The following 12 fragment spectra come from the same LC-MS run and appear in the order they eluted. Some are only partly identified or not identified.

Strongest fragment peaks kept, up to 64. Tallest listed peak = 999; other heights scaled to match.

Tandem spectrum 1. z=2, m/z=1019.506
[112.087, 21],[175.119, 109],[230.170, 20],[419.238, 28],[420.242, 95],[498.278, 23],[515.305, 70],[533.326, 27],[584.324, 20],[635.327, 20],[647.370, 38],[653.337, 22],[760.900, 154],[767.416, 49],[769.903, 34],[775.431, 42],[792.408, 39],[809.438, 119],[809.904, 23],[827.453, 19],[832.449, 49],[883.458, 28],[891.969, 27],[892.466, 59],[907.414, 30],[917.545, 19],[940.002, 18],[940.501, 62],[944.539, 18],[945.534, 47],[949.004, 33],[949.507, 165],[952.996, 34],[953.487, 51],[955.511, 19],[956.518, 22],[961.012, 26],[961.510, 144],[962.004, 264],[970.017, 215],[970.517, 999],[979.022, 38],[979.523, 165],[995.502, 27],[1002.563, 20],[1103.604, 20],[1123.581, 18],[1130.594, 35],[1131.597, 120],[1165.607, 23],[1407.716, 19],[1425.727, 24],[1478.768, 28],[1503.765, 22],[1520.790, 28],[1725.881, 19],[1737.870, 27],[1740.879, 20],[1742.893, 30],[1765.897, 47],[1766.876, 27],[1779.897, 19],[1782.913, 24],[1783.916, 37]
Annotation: [(112.087, "imm(R-NH3)"), (175.119, "y(1)"), (420.242, "b(1)"), (498.278, "y(4)-NH3"), (515.305, "y(4)"), (533.326, "b(2)"), (584.324, "y(5)-H3PO4"), (647.370, "b(3)"), (760.900, "y(14)-H3PO4++"), (775.431, "b(4)"), (809.438, "y(7)-H3PO4"), (832.449, "b(5)"), (883.458, "b(14)-H3PO4++"), (907.414, "y(7)"), (945.534, "b(6)"), (970.517, "prec-H3PO4++"), (995.502, "y(9)-H3PO4"), (1002.563, "b(7)"), (1103.604, "a(8)"), (1131.597, "b(8)"), (1165.607, "y(11)-H3PO4"), (1407.716, "y(13)-H3PO4"), (1425.727, "b(11)-H3PO4"), (1520.790, "y(14)-H3PO4")]
Peptide matches:
#1 [TMTpro]-DLNQGIGEPQS[Phospho]PSRR, probability 0.99
Calculated monoisotopic mass: 2036.9965 Da | Protein match: EF-hand domain-containing protein D2 (EFHD2, Q96C19) | Specificity: one end was not made by the enzyme

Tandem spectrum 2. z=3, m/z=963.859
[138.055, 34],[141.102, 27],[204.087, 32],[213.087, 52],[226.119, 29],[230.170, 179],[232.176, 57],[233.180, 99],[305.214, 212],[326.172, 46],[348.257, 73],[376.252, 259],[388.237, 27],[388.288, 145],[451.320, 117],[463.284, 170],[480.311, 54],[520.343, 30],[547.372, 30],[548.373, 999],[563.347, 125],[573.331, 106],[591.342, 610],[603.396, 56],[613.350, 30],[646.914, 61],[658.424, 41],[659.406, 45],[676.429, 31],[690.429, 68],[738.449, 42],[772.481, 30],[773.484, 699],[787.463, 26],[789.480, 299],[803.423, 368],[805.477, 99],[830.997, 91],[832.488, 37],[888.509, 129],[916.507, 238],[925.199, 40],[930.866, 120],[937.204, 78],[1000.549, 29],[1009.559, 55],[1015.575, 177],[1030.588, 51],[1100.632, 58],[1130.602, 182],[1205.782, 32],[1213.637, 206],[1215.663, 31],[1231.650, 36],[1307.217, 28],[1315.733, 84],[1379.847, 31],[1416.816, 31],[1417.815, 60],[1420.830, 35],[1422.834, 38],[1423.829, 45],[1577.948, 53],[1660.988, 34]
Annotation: [(213.087, "int. PD"), (226.119, "int. QP"), (305.214, "whole tag"), (326.172, "int. PDL"), (348.257, "a(1)"), (376.252, "b(1)"), (451.320, "y(1)"), (463.284, "b(2)"), (520.343, "int. SK[TMTpro]"), (548.373, "y(2)"), (563.347, "a(3)"), (573.331, "b(3)-H2O"), (591.342, "b(3)"), (603.396, "y(5)++"), (646.914, "y(6)++"), (658.424, "y(3)-H2O"), (659.406, "y(3)-NH3"), (676.429, "y(3)"), (690.429, "y(7)++"), (773.484, "y(4)"), (789.480, "y(9)++"), (803.423, "b(5)"), (805.477, "int. PTSSK[TMTpro]"), (830.997, "y(10)-H3PO4++"), (888.509, "y(11)-H3PO4++"), (916.507, "b(6)"), (930.866, "prec-H3PO4+++"), (1009.559, "b(14)-H3PO4++"), (1015.575, "b(7)"), (1100.632, "y(15)-H3PO4++"), (1130.602, "b(8)"), (1205.782, "y(5)"), (1213.637, "y(16)++"), (1379.847, "y(7)"), (1577.948, "y(9)"), (1660.988, "y(10)-H3PO4")]
Peptide matches:
#1 [TMTpro]-ASQPDLVDT[Phospho]PTSSK[TMTpro]PQPK[TMTpro] via the M+1 peak, probability 0.99
Calculated monoisotopic mass: 2887.5514 Da | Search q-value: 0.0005 | Protein match: Proliferation marker protein Ki-67 (MKI67, P46013)

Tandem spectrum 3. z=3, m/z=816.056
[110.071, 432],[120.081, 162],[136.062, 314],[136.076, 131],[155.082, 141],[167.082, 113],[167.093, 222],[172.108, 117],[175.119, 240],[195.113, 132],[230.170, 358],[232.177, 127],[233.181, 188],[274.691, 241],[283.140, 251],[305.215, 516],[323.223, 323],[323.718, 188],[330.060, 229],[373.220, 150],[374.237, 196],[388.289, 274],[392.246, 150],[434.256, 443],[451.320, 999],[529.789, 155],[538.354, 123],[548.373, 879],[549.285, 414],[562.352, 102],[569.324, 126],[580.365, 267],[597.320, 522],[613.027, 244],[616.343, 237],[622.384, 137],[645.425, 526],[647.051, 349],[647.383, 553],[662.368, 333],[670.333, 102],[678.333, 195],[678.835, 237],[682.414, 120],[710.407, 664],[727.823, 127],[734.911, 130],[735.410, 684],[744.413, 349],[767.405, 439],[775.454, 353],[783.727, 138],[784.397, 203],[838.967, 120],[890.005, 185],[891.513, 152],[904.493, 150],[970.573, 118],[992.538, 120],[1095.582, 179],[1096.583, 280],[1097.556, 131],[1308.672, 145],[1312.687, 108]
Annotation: [(274.691, "y(2)++"), (305.215, "whole tag"), (434.256, "b(1)"), (451.320, "y(1)"), (548.373, "y(2)"), (549.285, "b(2)"), (645.425, "y(3)"), (662.368, "b(3)"), (775.454, "b(4)"), (904.493, "b(5)")]
Peptide matches:
#1 [TMTpro]-EDILENEDEQN[Deamidated]S[Phospho]PPK[TMTpro], probability 0.40
#2 [TMTpro]-EDILEN[Deamidated]EDEQNS[Phospho]PPK[TMTpro], probability 0.35
#3 [TMTpro]-EDILENEDEQ[Deamidated]NS[Phospho]PPK[TMTpro], probability 0.10
#4 another sequence or form, probability 0.15
Protein match: Sister chromatid cohesion protein PDS5 homolog B (PDS5B, Q9NTI5)

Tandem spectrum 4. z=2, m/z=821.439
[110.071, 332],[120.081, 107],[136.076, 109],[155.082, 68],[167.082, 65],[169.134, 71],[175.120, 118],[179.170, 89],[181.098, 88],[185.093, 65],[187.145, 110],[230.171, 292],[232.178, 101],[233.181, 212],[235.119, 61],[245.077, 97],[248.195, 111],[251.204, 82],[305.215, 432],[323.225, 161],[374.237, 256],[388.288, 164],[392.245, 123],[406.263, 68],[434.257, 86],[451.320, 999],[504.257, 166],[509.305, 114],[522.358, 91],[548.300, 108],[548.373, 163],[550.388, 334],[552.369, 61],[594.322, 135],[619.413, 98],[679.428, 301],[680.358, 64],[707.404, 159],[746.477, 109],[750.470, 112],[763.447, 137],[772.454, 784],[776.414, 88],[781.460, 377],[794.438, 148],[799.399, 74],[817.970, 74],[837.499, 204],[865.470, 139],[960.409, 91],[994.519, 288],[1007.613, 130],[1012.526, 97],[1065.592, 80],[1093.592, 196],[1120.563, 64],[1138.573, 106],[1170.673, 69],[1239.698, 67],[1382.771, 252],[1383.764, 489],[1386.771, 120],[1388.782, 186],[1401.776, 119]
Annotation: [(136.076, "imm(Y)"), (305.215, "whole tag"), (451.320, "y(1)"), (550.388, "y(2)"), (594.322, "b(3)-H3PO4"), (679.428, "y(3)"), (707.404, "b(4)-H3PO4"), (750.470, "y(4)"), (772.454, "prec-H3PO4++"), (794.438, "b(5)-H3PO4"), (837.499, "y(5)"), (865.470, "b(6)-H3PO4"), (994.519, "b(7)-H3PO4"), (1007.613, "y(7)"), (1093.592, "b(8)-H3PO4"), (1170.673, "y(8)")]
Peptide matches:
#1 [TMTpro]-S[Phospho]YGLSAEVK[TMTpro], probability 0.99
Calculated monoisotopic mass: 1640.8672 Da | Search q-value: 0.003 | Specificity: one end was not made by the enzyme

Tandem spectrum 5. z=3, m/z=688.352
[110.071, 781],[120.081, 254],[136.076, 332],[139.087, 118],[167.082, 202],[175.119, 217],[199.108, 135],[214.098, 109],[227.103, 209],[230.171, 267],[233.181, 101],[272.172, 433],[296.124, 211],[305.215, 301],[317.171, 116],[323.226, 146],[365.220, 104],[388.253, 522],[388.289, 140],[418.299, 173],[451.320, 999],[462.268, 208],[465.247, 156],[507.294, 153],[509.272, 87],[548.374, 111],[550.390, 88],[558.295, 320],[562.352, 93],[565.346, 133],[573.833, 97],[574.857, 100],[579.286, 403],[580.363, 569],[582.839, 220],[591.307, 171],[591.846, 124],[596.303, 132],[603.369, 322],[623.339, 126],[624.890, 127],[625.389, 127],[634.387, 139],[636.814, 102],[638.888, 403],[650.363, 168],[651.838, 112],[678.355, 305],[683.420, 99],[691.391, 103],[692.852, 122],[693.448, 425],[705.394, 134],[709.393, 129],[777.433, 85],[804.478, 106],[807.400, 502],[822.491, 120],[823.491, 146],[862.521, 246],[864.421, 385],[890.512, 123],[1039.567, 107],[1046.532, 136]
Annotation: [(305.215, "whole tag"), (451.320, "y(1)"), (465.247, "b(1)"), (562.352, "y(2)-H2O"), (579.286, "b(2)"), (580.363, "y(2)"), (591.307, "y(7)-H2O++"), (650.363, "a(3)"), (678.355, "b(3)"), (693.448, "y(3)"), (804.478, "y(4)-H2O"), (807.400, "b(4)"), (822.491, "y(4)"), (864.421, "b(5)"), (1046.532, "b(7)-H3PO4")]
Peptide matches:
#1 [TMTpro]-C[Carbamidomethyl]NVEGIS[Phospho]PELEK[TMTpro], probability 0.99
Calculated monoisotopic mass: 2062.0303 Da | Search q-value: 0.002 | Protein match: Glucocorticoid-induced transcript 1 protein (GLCCI1, Q86VQ1) | Specificity: one end was not made by the enzyme

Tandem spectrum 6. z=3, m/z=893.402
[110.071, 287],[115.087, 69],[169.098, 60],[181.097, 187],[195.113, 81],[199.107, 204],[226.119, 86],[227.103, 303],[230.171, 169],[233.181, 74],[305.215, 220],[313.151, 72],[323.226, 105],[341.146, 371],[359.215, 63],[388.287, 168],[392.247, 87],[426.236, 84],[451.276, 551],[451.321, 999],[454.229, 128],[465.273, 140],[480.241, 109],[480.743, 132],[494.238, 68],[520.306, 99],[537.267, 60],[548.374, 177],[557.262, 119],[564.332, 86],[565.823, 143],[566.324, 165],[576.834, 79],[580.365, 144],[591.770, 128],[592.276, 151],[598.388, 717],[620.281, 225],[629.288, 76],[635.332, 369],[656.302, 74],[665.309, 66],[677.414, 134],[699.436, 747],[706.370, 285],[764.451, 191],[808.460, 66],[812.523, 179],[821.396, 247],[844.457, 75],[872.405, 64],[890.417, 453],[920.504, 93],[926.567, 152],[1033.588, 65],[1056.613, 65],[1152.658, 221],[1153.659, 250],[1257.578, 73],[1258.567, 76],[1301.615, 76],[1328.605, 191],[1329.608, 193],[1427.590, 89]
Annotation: [(226.119, "int. GAP"), (305.215, "whole tag"), (341.146, "int. PEN"), (392.247, "b(1)"), (451.321, "y(1)"), (454.229, "int. PENL"), (520.306, "b(2)"), (576.834, "y(7)++"), (598.388, "y(2)"), (635.332, "b(3)"), (699.436, "y(3)"), (706.370, "b(4)"), (812.523, "y(4)"), (821.396, "b(5)"), (890.417, "b(6)-H3PO4"), (926.567, "y(5)"), (1152.658, "y(7)"), (1153.659, "y(7) 13C")]
Peptide matches:
#1 [TMTpro]-SQDADS[Phospho]PGSS[Phospho]GAPENLTFK[TMTpro] via the M+2 peak, probability 0.45
#2 [TMTpro]-SQDADS[Phospho]PGS[Phospho]SGAPENLTFK[TMTpro] via the M+2 peak, probability 0.45
The peaks do not settle the modification site.
Protein match: Afadin (AFDN, P55196)

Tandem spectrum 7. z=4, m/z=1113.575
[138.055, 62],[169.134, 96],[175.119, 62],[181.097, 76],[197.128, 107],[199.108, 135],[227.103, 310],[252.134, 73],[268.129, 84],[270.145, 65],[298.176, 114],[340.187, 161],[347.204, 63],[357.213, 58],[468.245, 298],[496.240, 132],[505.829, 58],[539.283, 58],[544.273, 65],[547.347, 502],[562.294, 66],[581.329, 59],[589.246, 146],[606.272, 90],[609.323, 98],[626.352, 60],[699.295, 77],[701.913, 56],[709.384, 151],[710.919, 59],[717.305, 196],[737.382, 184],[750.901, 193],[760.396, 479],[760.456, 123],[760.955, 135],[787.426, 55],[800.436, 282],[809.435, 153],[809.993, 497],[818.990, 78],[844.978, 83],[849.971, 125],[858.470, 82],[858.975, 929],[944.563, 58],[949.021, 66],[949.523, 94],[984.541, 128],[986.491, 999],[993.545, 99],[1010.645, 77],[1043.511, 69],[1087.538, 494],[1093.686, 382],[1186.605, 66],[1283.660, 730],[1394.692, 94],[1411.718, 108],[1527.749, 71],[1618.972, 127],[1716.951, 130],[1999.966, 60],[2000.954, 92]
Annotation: [(169.134, "int. VP-CO"), (175.119, "y(1)"), (181.097, "int. TP-H2O"), (197.128, "int. VP"), (199.108, "int. TP"), (227.103, "int. PE"), (298.176, "int. PVT"), (340.187, "int. PEL"), (347.204, "y(3)"), (468.245, "int. PELQ"), (505.829, "b(4)++"), (547.347, "b(5)-H3PO4++"), (589.246, "int. PSTSTD"), (709.384, "b(7)++"), (710.919, "b(8)-H3PO4++"), (750.901, "b(8)-H2O++"), (760.456, "b(9)-H3PO4++"), (760.955, "b(9)-H3PO4++ 13C"), (800.436, "b(9)-H2O++"), (809.435, "b(9)++"), (809.993, "b(10)-H3PO4++"), (849.971, "b(10)-H2O++"), (858.975, "b(10)++"), (1010.645, "b(4)"), (1093.686, "b(5)-H3PO4"), (1618.972, "b(10)-H3PO4"), (1716.951, "b(10)")]
Peptide matches:
#1 [TMTpro]-SSVK[TMTpro]T[Phospho]PETVVPAAPELQPSTSTDQPVTPEPTSRATR via the M+1 peak, probability 0.30
#2 [TMTpro]-SSVK[TMTpro]T[Phospho]PETVVPAAPELQ[Deamidated]PSTSTDQPVTPEPTSRATR, probability 0.30
#3 [TMTpro]-SSVK[TMTpro]T[Phospho]PETVVPAAPELQPSTSTDQ[Deamidated]PVTPEPTSRATR, probability 0.25
Deamidation and a 13C precursor both add about 1 Da.
Protein match: Mediator of DNA damage checkpoint protein 1 (MDC1, Q14676)

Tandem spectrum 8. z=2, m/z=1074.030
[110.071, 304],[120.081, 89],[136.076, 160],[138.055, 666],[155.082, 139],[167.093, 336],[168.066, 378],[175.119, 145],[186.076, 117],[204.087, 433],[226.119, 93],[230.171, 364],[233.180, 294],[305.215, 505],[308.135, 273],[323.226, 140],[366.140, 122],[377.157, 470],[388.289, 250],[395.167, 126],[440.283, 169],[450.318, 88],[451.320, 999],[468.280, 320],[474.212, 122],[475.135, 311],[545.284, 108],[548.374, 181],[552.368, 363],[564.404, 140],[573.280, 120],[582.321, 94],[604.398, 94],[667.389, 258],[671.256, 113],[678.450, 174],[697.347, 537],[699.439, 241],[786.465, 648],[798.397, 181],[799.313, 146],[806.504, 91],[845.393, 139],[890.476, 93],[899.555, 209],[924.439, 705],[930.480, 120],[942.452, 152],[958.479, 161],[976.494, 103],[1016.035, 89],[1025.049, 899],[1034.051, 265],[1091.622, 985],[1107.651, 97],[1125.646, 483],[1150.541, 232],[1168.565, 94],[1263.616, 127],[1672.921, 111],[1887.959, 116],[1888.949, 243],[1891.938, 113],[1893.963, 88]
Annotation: [(120.081, "imm(F)"), (136.076, "imm(Y)"), (305.215, "whole tag"), (440.283, "a(1)"), (451.320, "y(1)"), (468.280, "b(1)"), (552.368, "y(2)"), (582.321, "b(3)"), (697.347, "b(4)"), (699.439, "y(3)"), (786.465, "y(4)"), (798.397, "b(5)"), (899.555, "y(5)"), (924.439, "b(7)-H3PO4"), (1025.049, "prec-H3PO4++"), (1125.646, "y(7)"), (1150.541, "b(9)-H3PO4"), (1263.616, "b(10)-H3PO4")]
Peptide matches:
#1 [TMTpro]-YGGDTGS[Phospho]PEISFTK[TMTpro], probability 0.99
Calculated monoisotopic mass: 2146.0481 Da | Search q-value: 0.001 | Protein match: Protein furry homolog-like (FRYL, O94915) | Specificity: one end was not made by the enzyme

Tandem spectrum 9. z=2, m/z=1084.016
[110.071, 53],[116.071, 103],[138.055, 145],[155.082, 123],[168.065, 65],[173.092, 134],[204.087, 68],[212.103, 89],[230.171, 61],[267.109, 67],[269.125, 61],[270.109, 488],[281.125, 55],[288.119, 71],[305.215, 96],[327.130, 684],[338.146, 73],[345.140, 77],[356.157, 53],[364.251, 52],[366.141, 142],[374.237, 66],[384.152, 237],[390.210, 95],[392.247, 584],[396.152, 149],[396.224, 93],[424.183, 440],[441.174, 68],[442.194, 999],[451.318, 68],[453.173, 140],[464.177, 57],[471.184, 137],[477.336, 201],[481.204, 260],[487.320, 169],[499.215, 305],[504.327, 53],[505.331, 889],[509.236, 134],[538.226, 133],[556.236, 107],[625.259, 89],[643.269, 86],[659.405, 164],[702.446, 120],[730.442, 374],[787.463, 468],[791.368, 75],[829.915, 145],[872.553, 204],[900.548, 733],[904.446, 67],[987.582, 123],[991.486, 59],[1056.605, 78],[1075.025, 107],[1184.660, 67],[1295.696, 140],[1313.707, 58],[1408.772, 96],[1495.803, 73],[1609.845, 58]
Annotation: [(116.071, "y(1)"), (155.082, "y(2)-H2O"), (173.092, "y(2)"), (212.103, "int. GGP"), (269.125, "int. GGPG"), (270.109, "y(3)-H2O"), (288.119, "y(3)"), (305.215, "whole tag"), (327.130, "y(4)-H2O"), (345.140, "y(4)"), (364.251, "a(1)"), (392.247, "b(1)"), (396.224, "int. PGAGL"), (424.183, "y(5)-H2O"), (442.194, "y(5)"), (477.336, "a(2)"), (481.204, "y(6)-H2O"), (487.320, "b(2)-H2O"), (499.215, "y(6)"), (505.331, "b(2)"), (538.226, "y(7)-H2O"), (556.236, "y(7)"), (625.259, "y(8)-H2O"), (643.269, "y(8)"), (659.405, "b(4)"), (702.446, "a(5)"), (730.442, "b(5)"), (787.463, "b(6)"), (872.553, "a(7)"), (900.548, "b(7)"), (987.582, "b(8)"), (1056.605, "b(9)-H3PO4"), (1184.660, "b(10)-H3PO4"), (1313.707, "b(11)-H3PO4")]
Peptide matches:
#1 [TMTpro]-SLPGAGLSS[Phospho]QELSGGPGDGP, probability 0.95
Calculated monoisotopic mass: 2166.0166 Da | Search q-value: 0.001 | Protein match: Transcription intermediary factor 1-beta (TRIM28, Q13263) | Specificity: one end was not made by the enzyme

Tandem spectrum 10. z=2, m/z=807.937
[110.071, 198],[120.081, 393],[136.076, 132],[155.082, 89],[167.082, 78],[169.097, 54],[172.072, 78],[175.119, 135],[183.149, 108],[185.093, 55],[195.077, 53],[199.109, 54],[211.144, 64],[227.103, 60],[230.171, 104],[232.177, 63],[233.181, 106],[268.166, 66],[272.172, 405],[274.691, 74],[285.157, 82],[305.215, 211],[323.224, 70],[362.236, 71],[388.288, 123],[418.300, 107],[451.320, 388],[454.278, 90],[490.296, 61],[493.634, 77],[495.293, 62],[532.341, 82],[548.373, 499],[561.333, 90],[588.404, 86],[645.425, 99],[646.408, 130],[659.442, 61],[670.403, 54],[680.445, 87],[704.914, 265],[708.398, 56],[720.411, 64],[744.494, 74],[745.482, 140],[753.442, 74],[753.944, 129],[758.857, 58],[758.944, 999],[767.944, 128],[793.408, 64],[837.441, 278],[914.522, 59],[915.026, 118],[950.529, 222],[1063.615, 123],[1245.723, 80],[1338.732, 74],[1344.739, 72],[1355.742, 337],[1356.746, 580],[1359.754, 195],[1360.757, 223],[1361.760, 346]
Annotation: [(120.081, "imm(F)"), (175.119, "y(1)"), (272.172, "y(2)"), (305.215, "whole tag"), (362.236, "b(1)"), (454.278, "y(4)-H3PO4"), (490.296, "b(2)"), (561.333, "b(3)"), (680.445, "y(6)-H3PO4"), (708.398, "b(4)"), (758.944, "prec-H3PO4++"), (837.441, "b(5)"), (950.529, "b(6)"), (1063.615, "b(7)"), (1245.723, "b(9)-H3PO4")]
Peptide matches:
#1 [TMTpro]-GQAFELILS[Phospho]PR, probability 0.99
Calculated monoisotopic mass: 1613.8503 Da | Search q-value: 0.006 | Protein match: Stathmin (STMN1, P16949) | Specificity: one end was not made by the enzyme

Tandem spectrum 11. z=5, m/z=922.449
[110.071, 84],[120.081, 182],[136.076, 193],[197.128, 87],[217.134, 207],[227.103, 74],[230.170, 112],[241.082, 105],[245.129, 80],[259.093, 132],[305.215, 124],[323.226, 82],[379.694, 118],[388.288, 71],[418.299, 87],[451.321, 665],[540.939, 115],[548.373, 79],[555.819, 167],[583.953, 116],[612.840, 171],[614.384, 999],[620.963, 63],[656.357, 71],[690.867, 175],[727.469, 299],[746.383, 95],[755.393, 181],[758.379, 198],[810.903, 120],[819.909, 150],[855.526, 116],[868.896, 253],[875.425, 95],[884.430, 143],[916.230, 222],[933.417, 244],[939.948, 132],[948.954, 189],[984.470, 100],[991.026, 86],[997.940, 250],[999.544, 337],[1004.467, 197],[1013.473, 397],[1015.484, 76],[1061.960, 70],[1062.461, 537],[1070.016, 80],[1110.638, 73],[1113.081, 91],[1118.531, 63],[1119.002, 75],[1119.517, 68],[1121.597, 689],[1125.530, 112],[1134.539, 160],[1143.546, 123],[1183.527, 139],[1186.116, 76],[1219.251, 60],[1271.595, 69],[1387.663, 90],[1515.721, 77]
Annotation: [(120.081, "imm(F)"), (136.076, "imm(Y)"), (217.134, "int. PF-CO"), (227.103, "int. EP"), (241.082, "int. EE-H2O"), (245.129, "int. PF"), (259.093, "int. EE"), (305.215, "whole tag"), (451.321, "y(1)"), (555.819, "b(4)++"), (612.840, "b(5)++"), (614.384, "y(2)"), (656.357, "b(6)++"), (690.867, "b(7)-H3PO4++"), (727.469, "y(3)"), (755.393, "b(8)-H3PO4++"), (819.909, "b(9)-H3PO4++"), (855.526, "y(4)"), (868.896, "b(9)++"), (884.430, "b(10)-H3PO4++"), (933.417, "b(10)++"), (948.954, "b(11)-H3PO4++"), (991.026, "y(13)-NH3++"), (997.940, "b(11)++"), (999.544, "y(13)++"), (1013.473, "b(12)-H3PO4++"), (1062.461, "b(12)++"), (1070.016, "b(13)-H3PO4++"), (1110.638, "b(4)"), (1113.081, "y(15)-NH3++"), (1119.002, "b(13)++"), (1121.597, "y(15)++"), (1134.539, "b(14)-H3PO4++"), (1183.527, "b(14)++"), (1186.116, "y(16)++")]
Peptide matches:
#1 [TMTpro]-EK[TMTpro]EDNSS[Phospho]EEEEEIEPFPEERENFLQQLYK[TMTpro] via the M+1 peak, probability 0.90
#2 [TMTpro]-EK[TMTpro]EDNS[Phospho]SEEEEEIEPFPEERENFLQQLYK[TMTpro] via the M+1 peak, probability 0.05
The peaks do not settle the modification site.
Calculated monoisotopic mass: 4606.2098 Da | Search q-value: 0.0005 | Protein match: AT-rich interactive domain-containing protein 4B (ARID4B, Q4LE39)

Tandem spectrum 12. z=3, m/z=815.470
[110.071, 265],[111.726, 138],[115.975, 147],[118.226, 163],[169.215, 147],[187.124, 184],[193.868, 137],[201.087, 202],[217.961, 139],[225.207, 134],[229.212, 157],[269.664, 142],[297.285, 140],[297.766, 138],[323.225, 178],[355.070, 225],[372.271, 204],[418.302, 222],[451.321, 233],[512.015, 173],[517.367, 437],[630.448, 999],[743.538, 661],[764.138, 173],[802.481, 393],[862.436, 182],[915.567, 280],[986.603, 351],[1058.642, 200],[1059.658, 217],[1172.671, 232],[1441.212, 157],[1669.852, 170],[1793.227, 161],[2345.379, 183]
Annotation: [(201.087, "int. AE"), (418.302, "b(1)"), (517.367, "b(2)"), (630.448, "b(3)"), (743.538, "b(4)"), (802.481, "y(7)"), (915.567, "y(8)"), (986.603, "y(9)"), (1058.642, "b(7)"), (1172.671, "y(11)")]
Peptide matches:
#1 [TMTpro]-LVIIAEDVDGEALSTLVLNR, probability 0.90
Calculated monoisotopic mass: 2443.3858 Da | Protein match: 60 kDa heat shock protein, mitochondrial (HSPD1, P10809) | Specificity: one end was not made by the enzyme

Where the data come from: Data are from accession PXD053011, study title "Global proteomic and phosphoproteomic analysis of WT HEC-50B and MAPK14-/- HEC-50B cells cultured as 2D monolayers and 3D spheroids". Taxonomy: Homo sapiens. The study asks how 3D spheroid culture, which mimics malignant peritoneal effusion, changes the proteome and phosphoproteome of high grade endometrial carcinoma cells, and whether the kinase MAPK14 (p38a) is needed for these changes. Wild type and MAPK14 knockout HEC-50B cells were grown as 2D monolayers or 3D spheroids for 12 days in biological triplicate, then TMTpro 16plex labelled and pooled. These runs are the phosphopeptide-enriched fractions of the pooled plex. Conditions of this sample: strain: HEC-50B; material: cells; time: 12 days culture; extract: phosphopeptides (Fe-NTA enrichment); mixed conditions: wild type and MAPK14 knockout, 2D monolayer and 3D spheroid; fraction: 3. The peptides result from digestion with trypsin. Mass spectrometer: Orbitrap Exploris 480. Fragmentation method: HCD.